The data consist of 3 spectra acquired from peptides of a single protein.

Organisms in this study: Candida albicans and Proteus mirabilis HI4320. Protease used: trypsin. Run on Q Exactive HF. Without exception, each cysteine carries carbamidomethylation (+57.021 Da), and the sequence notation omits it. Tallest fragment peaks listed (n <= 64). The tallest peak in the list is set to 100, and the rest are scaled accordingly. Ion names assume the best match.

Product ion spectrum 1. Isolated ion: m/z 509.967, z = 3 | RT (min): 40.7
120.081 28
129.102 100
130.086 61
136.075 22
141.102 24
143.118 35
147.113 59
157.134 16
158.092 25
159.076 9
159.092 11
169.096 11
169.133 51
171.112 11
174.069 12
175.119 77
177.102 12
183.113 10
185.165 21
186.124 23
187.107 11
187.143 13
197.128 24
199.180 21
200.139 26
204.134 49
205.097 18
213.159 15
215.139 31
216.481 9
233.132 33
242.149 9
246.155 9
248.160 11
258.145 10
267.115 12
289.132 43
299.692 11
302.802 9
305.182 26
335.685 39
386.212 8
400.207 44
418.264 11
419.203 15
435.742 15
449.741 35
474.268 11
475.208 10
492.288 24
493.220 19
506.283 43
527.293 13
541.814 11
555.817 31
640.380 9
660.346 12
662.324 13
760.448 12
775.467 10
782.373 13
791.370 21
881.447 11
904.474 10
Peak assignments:
ion	m/z
y1-H2O+	129.102
y1-NH3+	130.086
y1+	147.113
y2-H2O+	186.124
y2-NH3+	187.107
y2+	204.134
y3+	305.182
b5++	335.685
b6++	400.207
y4+	418.264
b7++	449.741
b8++	506.283
b9++	555.817
b6-NH3+	782.373
b7-NH3+	881.447
Sequence: IRREDEVIVLTGK (prob. 99%)

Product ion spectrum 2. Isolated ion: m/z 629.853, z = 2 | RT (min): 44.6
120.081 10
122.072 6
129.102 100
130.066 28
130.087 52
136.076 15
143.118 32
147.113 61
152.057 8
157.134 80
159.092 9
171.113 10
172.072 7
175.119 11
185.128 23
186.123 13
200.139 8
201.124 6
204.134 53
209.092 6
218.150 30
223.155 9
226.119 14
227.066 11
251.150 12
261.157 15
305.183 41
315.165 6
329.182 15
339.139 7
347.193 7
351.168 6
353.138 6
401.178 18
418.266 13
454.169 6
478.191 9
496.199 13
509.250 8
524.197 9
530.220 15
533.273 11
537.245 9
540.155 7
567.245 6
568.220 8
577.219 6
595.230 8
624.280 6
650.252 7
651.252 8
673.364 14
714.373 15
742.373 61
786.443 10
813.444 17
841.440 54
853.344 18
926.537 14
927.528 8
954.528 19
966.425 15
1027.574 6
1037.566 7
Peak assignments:
ion	m/z
y1-H2O+	129.102
y1-NH3+	130.087
y1+	147.113
y2-H2O+	186.123
y2+	204.134
y3+	305.183
b3+	401.178
y4+	418.266
b4+	530.220
a6+	714.373
b6+	742.373
a7+	813.444
b7+	841.440
a8+	926.537
b8+	954.528
b9-H2O+	1037.566
Sequence: REDEVIVLTGK (prob. 99%)

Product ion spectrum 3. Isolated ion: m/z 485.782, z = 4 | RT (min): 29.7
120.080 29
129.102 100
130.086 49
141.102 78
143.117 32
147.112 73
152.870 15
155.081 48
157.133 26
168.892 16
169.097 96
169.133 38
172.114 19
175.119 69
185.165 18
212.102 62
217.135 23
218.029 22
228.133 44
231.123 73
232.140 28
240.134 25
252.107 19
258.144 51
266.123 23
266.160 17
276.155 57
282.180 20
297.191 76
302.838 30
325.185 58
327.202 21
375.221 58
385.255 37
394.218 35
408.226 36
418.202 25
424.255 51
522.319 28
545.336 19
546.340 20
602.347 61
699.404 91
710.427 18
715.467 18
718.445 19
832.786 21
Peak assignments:
ion	m/z
y1-H2O+	129.102
y1-NH3+	130.086
y1+	147.112
int. PGG	212.102
int. GGI	228.133
y2-H2O+	258.144
b2+	266.160
y2+	276.155
int. PAL	282.180
int. PGGI	325.185
int. GGIV	327.202
y3+	375.221
b3+	394.218
int. PGGIV	424.255
b4+	522.319
y5+	545.336
y6+	602.347
y7+	699.404
b6+	718.445
Sequence: KHQKPVPALNQPGGIVEK (prob. 99%)

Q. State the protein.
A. Large ribosomal subunit protein uL24 (rplX, B4F1J5, Proteus mirabilis).

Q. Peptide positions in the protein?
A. IRREDEVIVLTGK (5-17), REDEVIVLTGK (7-17), KHQKPVPALNQPGGIVEK (44-61).

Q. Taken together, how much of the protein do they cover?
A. 31 of 104 residues; coverage 30%.